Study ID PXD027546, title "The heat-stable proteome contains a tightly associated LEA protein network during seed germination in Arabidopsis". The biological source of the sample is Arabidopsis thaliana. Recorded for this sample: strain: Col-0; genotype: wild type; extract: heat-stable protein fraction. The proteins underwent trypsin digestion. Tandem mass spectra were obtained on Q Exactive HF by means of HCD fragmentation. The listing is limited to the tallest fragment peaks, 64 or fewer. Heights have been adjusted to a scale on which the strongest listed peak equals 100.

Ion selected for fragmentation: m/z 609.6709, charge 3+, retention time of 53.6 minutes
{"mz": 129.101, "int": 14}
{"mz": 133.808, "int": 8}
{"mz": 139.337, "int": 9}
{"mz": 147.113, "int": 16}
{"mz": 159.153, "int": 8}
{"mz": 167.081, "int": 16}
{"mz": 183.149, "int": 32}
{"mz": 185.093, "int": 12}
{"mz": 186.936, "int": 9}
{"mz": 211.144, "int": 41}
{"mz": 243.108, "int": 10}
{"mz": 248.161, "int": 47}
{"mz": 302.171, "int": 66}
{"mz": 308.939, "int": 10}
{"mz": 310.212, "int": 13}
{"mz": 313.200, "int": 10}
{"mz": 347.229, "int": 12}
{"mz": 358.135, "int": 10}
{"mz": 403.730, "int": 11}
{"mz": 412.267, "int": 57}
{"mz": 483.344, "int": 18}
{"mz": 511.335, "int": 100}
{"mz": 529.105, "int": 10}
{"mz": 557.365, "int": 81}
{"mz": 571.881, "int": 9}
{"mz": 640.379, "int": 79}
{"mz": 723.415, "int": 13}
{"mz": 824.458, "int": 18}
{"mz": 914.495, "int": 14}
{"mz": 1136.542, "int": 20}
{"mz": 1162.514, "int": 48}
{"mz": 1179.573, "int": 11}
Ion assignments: y1 +K = 147.113, y2 +T = 248.161, y3 +V = 347.229, y5 +PL = 557.365, y8 +NQD = 914.495, b2 +[Carbamyl]-RL = 313.200, b3 +V = 412.267, b4 +V = 511.335, b5 +E = 640.379, y1-H2O = 129.101, b6-H2O = 723.415, b7-H2O = 824.458, a4 = 483.344, PL-CO internal = 183.149, PL internal = 211.144, NQ internal = 243.108, PLV internal = 310.212, NQD internal = 358.135
First choice: [Carbamyl]-RLVVETTANQDPLVTK
Match probability: 0.85
Alternatives: -
Modified residues: carbamylation on the N-terminus
Formula: C78H135N23O27
Explained intensity: 70%
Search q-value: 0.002
Measured neutral mass: 1825.991 Da